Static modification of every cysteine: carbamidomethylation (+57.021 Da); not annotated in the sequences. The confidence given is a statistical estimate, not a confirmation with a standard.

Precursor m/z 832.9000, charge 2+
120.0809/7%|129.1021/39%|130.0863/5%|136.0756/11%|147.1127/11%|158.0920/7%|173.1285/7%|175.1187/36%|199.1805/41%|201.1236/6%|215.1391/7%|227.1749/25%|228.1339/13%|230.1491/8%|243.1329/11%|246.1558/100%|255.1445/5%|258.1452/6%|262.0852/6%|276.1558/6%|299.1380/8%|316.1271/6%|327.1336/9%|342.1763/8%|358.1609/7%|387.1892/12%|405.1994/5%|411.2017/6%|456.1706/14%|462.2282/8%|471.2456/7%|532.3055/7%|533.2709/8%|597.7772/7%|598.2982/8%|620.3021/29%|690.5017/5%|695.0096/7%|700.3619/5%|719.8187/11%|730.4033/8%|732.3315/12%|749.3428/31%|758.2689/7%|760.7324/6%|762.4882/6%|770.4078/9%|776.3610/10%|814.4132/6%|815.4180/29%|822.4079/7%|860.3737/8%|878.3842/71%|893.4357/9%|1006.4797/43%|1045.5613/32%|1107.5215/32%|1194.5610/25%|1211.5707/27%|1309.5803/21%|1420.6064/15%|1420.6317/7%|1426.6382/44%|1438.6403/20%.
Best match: LLEDSTKEESATDAR (prob. 99%)
Molecular formula: C67H113N19O30
Monoisotopic mass: 1663.7901 Da
Matched intensity: 59%
Cleavages seen: 13 of 14
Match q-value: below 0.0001
Taxon: Schistosoma mansoni
Labelled peaks: 158.0920 is y1-NH3 | 175.1187 is y1 | 199.1805 is a2 | 215.1391 is int(LE-CO) | 227.1749 is b2 | 230.1491 is int(TK) | 243.1329 is int(LE) | 246.1558 is y2 | 258.1452 is int(KE) | 358.1609 is int(LED) | 387.1892 is int(KEE) | 462.2282 is y4 | 471.2456 is b4 | 533.2709 is y5 | 597.7772 is y11++ | 620.3021 is y6 | 719.8187 is y13++ | 749.3428 is y7 | 776.3610 is y14++ | 860.3737 is y8-H2O | 878.3842 is y8 | 1006.4797 is y9 | 1107.5215 is y10 | 1194.5610 is y11 | 1309.5803 is y12 | 1420.6064 is y13-H2O | 1438.6403 is y13

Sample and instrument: Taxon: Schistosoma mansoni. Sample details: material: male head; time: adult, 45 days after mouse infection; sex: male. Proteolysis: trypsin.